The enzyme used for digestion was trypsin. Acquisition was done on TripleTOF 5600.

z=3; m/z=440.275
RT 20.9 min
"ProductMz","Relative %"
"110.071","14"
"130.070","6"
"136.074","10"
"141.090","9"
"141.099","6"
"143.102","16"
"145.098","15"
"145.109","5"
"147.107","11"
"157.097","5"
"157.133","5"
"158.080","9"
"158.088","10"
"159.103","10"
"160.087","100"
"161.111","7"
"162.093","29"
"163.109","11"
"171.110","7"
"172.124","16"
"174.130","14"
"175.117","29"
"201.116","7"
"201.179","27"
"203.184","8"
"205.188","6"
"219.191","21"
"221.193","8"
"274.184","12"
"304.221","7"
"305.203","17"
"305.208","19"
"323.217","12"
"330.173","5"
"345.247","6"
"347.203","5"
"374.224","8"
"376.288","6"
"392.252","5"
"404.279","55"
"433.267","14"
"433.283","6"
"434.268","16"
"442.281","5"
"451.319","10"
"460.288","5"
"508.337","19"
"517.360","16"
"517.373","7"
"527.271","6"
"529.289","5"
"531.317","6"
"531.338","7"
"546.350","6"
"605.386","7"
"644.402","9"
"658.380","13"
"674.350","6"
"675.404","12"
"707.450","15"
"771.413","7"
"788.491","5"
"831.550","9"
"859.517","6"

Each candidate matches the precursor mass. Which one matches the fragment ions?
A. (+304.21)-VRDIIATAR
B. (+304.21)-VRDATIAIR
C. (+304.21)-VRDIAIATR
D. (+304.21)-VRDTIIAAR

The answer is C. b and y ions that find a matching peak: 7 for A, 4 for B, 9 for C and 5 for D.

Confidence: 99%
Fragment assignments: 158.088: y1-17 | 175.117: y1 | 305.208: cleaved tag | 330.173: y3-17 | 347.203: y3 | 376.288: a1 | 404.279: b1 | 434.268: precursor-18^3 | 442.281: y4-18 | 460.288: y4 | 531.317: y5 | 644.402: y6 | 658.380: b3-17 | 675.404: b3 | 788.491: b4 | 859.517: b5